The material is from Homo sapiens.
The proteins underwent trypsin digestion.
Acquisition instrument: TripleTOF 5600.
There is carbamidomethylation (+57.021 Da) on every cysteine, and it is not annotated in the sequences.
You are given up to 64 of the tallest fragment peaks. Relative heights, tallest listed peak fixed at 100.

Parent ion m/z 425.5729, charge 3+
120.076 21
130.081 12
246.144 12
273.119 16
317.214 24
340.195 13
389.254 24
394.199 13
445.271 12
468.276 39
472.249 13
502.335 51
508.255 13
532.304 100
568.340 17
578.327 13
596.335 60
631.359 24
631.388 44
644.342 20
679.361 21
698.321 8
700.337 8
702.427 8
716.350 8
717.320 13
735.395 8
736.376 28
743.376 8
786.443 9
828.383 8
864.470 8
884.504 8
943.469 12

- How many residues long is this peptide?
  The peptide is 13 residues long.

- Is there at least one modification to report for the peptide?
  No, none.

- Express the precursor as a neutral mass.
  The m/z less the proton mass (1.00728), all multiplied by 3, is 1273.697 Da.

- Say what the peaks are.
  internal SQG 273.119, y3+ 317.214, y6++ 340.195, y4+ 445.271, b5+ 468.276, y5+ 532.304, a7+ 568.340, b7-H2O+ 578.327, b7+ 596.335, y6+ 679.361, y9+ 864.470

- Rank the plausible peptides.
  LPSLGAGFSQGLK [98%]

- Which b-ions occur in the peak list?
  b5 and b7.

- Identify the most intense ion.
  The m/z 532.304 peak is y5+, meaning the last 5 residues (SQGLK), charge 1+.